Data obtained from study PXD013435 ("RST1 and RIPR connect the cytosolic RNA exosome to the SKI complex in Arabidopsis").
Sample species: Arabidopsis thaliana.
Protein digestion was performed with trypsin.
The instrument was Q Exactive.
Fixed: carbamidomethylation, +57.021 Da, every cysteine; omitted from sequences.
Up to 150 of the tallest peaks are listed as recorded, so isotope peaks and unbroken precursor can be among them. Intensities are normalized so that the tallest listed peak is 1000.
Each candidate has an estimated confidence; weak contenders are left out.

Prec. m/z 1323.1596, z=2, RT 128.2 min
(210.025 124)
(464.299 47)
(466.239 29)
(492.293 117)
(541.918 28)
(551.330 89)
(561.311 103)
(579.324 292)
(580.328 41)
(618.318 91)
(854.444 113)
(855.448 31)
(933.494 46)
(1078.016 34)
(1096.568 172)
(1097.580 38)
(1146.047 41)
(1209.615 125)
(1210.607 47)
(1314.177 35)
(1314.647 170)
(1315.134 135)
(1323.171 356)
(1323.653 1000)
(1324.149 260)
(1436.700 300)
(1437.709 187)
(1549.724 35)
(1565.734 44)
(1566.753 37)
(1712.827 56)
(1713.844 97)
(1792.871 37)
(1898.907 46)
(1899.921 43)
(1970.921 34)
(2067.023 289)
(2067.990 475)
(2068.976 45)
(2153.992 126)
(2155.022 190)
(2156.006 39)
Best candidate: IGIAHSPAWFEPQDLEHVGGSIER
How sure: fairly confident
Next best: n/a
Modifications: none | Monoisotopic mass: 2644.3034 Da | Cleavages seen: 10 of 23 | Measured neutral mass: 2644.305 Da | Residues whose order the peaks leave open: I1-A4, P7-A8, P12-D14, L15-E16, H17-V18, G19-R24
Fragment ions: {"618.318": "y6", "854.444": "y8", "1096.568": "y10", "1436.700": "y13", "1565.734": "y14", "1712.827": "y15", "1898.907": "y16", "2067.023": "y18", "2153.992": "y19", "1146.047": "y20++", "492.293": "b5", "579.324": "b6", "933.494": "b9", "1209.615": "b11", "1549.724": "b14", "561.311": "b6-H2O", "2067.990": "b19-NH3", "464.299": "a5", "551.330": "a6", "1314.177": "precursor-H2O++", "1314.647": "precursor-NH3++", "580.328": "b6 isotope", "855.448": "y8 isotope", "1097.580": "y10 isotope", "1437.709": "y13 isotope", "1713.844": "y15 isotope", "1899.921": "y16 isotope", "2068.976": "b19-NH3 isotope"}